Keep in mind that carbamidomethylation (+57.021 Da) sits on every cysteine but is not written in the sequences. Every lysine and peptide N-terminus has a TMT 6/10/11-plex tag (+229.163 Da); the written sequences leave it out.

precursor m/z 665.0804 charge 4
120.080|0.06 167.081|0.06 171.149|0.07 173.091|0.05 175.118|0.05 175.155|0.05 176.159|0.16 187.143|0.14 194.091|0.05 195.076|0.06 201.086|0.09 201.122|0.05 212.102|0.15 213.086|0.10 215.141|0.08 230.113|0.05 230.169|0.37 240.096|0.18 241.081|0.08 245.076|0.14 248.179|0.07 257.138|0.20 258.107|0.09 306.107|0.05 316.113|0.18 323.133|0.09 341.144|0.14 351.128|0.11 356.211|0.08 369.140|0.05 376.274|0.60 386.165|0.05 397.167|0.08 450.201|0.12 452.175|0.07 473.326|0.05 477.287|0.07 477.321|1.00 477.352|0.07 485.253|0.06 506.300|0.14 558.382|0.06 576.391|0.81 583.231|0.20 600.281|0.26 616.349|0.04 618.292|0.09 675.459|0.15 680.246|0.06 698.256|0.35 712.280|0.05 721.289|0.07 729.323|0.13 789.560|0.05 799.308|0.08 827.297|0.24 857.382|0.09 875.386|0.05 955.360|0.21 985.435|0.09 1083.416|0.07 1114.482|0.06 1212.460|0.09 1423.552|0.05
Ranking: {"S(ph)GEDEQQEQTIAEDLVVTK": "secure, 99%"}
Modified residues: phosphorylation on S1
Calculated monoisotopic mass: 2656.2886 Da
Mass error: +1.5 ppm
Share of listed intensity explained: 71%
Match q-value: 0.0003
Organism: Homo sapiens
Residues whose order the peaks leave open: G2-E3, Q9-L15
Interpreted peaks: 477.321: y2; 576.391: y3; 376.274: y1; 230.169: tag ion; 698.256: b4; 600.281: b4-H3PO4; 827.297: b5; 955.360: b6; 583.231: b3; 316.113: internal AED; 240.096: internal EQ-H2O; 675.459: y4; 212.102: internal QT-H2O; 245.076: internal ED; 729.323: b5-H3PO4; 201.086: internal AE; 985.435: b7-H3PO4; 857.382: b6-H3PO4; 1212.460: b8; 258.107: internal EQ; 356.211: b2-H3PO4; 397.167: b1; 799.308: a5; 1083.416: b7; 485.253: b3-H3PO4; 680.246: b4-H2O; 558.382: y3-H2O; 1114.482: b8-H3PO4; 1423.552: b10-H2O; 230.113: internal QT; 201.122: internal VT; 386.165: internal EQQ; 173.091: internal AE-CO

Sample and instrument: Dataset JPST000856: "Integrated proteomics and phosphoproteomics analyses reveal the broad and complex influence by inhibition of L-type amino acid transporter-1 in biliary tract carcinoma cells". Species: Homo sapiens. Recorded for this sample: strain: KKU-100; material: biliary tract cancer cells; extract: IMAC phosphopeptide enrichment. Cleaved with trypsin. What were the spectra measured on? Q Exactive.